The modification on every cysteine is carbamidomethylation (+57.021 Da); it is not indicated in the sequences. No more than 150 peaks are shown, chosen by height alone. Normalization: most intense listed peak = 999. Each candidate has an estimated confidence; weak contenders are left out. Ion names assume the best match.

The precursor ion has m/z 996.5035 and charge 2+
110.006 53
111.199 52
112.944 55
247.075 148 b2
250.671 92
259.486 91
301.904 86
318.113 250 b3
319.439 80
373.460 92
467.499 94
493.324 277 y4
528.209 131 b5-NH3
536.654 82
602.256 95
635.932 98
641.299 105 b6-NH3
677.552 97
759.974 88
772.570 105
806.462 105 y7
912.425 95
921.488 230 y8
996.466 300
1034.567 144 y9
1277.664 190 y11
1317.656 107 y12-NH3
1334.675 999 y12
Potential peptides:
  DMALNIGNEIDAQNPQIK(+8.01), 90%
Modified residues: a heavy SILAC label on K18
Formula: C77[13C]6H138N22[15N]2O30S
Explained intensity: 62%
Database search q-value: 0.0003
Protein match: Synaptosomal-associated protein 23 (SNAP23, O00161)
Protein's organism: Homo sapiens
Precursor neutral mass: 1990.992 Da

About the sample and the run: Biological source: Homo sapiens. Conditions of this sample: strain: Jurkat T cells with heavy-labelled Raji B cells; material: PD-1-OST affinity-purified complexes from cell lysate; extract: Strep-Tactin affinity purification. Protein cleavage by trypsin. Data were collected on Orbitrap Fusion Lumos. Peaks come from MaxQuant's processed lists, in which most multiply charged fragments are given as 1+.